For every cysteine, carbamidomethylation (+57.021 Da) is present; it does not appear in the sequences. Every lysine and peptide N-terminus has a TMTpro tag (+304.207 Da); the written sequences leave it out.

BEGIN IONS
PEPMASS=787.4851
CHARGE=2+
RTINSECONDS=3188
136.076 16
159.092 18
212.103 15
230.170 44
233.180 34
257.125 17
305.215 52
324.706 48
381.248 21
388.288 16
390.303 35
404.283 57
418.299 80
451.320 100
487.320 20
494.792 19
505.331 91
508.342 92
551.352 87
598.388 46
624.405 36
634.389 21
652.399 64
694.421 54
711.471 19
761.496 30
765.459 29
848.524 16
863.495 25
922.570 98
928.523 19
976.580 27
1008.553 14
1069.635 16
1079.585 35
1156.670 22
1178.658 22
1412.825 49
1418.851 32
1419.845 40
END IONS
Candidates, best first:
- LSFPNLFK	99%
PTMs: only the fixed ones
Elemental formula: C64[13C]14H122N12[15N]4O17
Calculated monoisotopic mass: 1572.9525 Da
Error: +2.0 ppm
Intensity explained: 49%
Cleavages seen: 6 of 7
Source protein: AP-5 complex subunit zeta-1 (AP5Z1, O43299)
Protein positions: 430-437
Precursor neutral mass: 1572.956 Da
Fragment annotation: int PN (212.103); intact tag (305.215); a1+ (390.303); b1+ (418.299); y1+ (451.320); b2-H2O+ (487.320); b2+ (505.331); y2+ (598.388); a3+ (624.405); b3-H2O+ (634.389); b3+ (652.399); y3+ (711.471); b5+ (863.495); y5+ (922.570); b6+ (976.580); y6+ (1069.635); y7+ (1156.670)

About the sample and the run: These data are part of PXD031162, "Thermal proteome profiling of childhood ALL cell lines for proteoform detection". Species sampled: Homo sapiens. Recorded for this sample: material: cells; health: childhood B cell precursor acute lymphoblastic leukemia; extract: soluble protein after heat treatment; fraction: 56. Protease: trypsin. The fragmentation method was HCD, and the measurements were made on Q Exactive HF.